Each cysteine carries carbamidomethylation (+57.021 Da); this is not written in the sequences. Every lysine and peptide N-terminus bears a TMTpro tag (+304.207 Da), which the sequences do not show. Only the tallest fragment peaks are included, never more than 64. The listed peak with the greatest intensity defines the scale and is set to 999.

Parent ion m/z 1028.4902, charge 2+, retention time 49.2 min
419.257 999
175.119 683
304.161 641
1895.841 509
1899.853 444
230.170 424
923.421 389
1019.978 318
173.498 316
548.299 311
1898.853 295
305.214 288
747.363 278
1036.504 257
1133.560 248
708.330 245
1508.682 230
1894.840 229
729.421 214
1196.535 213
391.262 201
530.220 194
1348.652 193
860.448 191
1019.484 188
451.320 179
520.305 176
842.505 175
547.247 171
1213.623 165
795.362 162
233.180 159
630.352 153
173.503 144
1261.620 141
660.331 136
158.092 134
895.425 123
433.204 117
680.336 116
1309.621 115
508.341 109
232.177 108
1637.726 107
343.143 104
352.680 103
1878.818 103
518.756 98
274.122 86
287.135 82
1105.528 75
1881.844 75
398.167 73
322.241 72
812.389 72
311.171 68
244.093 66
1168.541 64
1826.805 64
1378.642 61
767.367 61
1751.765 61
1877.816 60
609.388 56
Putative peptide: NECSQLCLSLNEER
Probability: 99%
Formula: C76[13C]7H139N23[15N]2O31S2; Monoisotopic mass: 2054.9686 Da; Backbone bonds with an ion: 13 of 13; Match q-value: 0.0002; Organism: Rattus norvegicus; Observed mass: 2054.966 Da; Residues the ladder does not order: none
Fragment ions: 419.257 [b1], 175.119 [y1], 304.161 [y2], 923.421 [b5], 1019.978 [precursor-NH3²⁺], 548.299 [b2], 305.214 [cleaved tag], 747.363 [y6], 1036.504 [b6], 1133.560 [y9], 708.330 [b3], 1508.682 [y12], 1196.535 [b7], 391.262 [a1], 530.220 [y4-NH3], 1348.652 [y11], 860.448 [y7], 1019.484 [precursor-H2O²⁺], 520.305 [a2], 547.247 [y4], 795.362 [b4], 1261.620 [y10], 660.331 [y5], 158.092 [y1-NH3], 895.425 [a5], 433.204 [y3], 680.336 [a3], 1309.621 [b8], 1637.726 [y13], 274.122 [internal LC], 287.135 [y2-NH3], 244.093 [internal NE], 1168.541 [a7], 1378.642 [b9-H2O], 767.367 [a4]

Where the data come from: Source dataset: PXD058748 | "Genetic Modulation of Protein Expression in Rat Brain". Organism(s): Rattus norvegicus. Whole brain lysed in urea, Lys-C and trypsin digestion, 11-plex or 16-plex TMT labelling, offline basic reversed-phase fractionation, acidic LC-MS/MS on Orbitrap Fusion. The digest was prepared with trypsin. The instrument was Orbitrap Fusion, and the fragmentation method was HCD.